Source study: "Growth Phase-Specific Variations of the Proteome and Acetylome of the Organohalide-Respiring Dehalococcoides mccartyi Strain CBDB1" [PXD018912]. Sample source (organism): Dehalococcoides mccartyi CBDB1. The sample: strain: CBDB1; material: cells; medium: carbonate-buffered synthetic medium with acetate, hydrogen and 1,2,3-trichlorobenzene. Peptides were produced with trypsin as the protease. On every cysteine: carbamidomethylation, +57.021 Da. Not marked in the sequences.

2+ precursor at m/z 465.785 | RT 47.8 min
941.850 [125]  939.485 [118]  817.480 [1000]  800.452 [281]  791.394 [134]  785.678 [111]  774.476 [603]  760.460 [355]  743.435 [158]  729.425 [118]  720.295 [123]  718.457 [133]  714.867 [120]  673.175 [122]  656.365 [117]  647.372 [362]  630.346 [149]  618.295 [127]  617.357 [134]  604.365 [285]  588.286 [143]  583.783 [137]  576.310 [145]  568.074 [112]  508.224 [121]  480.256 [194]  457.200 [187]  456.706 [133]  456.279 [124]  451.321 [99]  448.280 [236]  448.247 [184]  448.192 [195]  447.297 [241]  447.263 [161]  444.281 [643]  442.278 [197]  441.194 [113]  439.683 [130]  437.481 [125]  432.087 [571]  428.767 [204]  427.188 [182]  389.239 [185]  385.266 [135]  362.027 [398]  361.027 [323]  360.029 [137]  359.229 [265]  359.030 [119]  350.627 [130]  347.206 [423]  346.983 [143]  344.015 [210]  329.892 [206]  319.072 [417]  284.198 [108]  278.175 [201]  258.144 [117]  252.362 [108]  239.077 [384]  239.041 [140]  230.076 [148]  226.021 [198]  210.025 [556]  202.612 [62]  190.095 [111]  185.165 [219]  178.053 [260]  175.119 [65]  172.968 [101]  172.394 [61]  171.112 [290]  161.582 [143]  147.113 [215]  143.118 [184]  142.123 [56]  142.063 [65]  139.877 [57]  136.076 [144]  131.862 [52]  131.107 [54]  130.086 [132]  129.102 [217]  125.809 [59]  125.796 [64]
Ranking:
1. LGLSK(carb)LEK (90%)
Formula: C41H75N11O13
Share of listed intensity explained: 22%
Bond coverage: 5 of 7
Source protein: Citrate (Re)-synthase (cbdbA1708, P0DO96)
Neutral mass: 929.555 Da
Order not shown by the fragments: S4-K5, L6-E7
Peak annotations:
m/z 129.102: y_1-H2O
m/z 130.086: y_1-NH3
m/z 143.118: a_2
m/z 147.113: y_1
m/z 171.112: b_2
m/z 258.144: y_2-H2O
m/z 284.198: b_3
m/z 389.239: y_3
m/z 630.346: y_5-NH3
m/z 647.372: y_5
m/z 743.435: y_6-NH3
m/z 760.460: y_6
m/z 800.452: y_7-NH3
m/z 817.480: y_7